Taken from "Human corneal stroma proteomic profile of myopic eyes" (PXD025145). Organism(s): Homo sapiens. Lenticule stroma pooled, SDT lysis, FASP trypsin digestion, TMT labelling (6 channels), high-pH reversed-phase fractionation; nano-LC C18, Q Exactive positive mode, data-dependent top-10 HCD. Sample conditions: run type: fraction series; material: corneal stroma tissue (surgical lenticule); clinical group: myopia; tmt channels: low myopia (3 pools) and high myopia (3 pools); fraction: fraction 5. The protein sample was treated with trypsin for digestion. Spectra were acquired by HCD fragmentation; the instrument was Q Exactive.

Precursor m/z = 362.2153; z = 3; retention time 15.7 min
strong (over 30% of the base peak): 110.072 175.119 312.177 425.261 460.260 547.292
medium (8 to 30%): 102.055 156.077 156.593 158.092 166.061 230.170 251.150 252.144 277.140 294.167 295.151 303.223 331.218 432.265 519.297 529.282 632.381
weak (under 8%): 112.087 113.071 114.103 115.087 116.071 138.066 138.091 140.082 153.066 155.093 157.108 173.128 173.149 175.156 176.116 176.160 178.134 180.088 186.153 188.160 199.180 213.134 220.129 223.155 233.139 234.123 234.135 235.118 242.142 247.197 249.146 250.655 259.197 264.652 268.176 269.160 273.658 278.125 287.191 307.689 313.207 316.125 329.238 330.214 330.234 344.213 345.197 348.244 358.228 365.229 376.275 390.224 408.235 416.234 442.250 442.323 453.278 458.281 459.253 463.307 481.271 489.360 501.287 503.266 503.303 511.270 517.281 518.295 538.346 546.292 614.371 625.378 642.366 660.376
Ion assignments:
102.055: E immonium
110.072: H immonium
112.087: R-NH3 immonium
156.593: y2++
157.108: y1-H2O+
158.092: y1-NH3+
175.119: y1+
213.134: y3++
223.155: internal-IH-CO
230.170: whole tag
251.150: internal-IH
252.144: y6+++
294.167: y2-H2O+
295.151: y2-NH3+
303.223: a1+
312.177: y2+
331.218: b1+
408.235: y3-NH3+
425.261: y3+
432.265: a2+
442.250: b2-H2O+
460.260: b2+
519.297: a3+
529.282: b3-H2O+
538.346: y4+
547.292: b3+
625.378: y5+
632.381: a4+
642.366: b4-H2O+
660.376: b4+
Call: (tmt)-TESIIHR
Certainty: very strong, 99%
Modifications: a TMT 6/10/11-plex tag on the N-terminus; Molecular formula: C44[13C]4H82N13[15N]O14; Calculated mass: 1083.6239 Da; Precursor error: +0.1 ppm; Matched intensity: 78%; Protein match: Pigment epithelium-derived factor (SERPINF1, P36955); Residues: 100-106; Observed mass: 1083.624 Da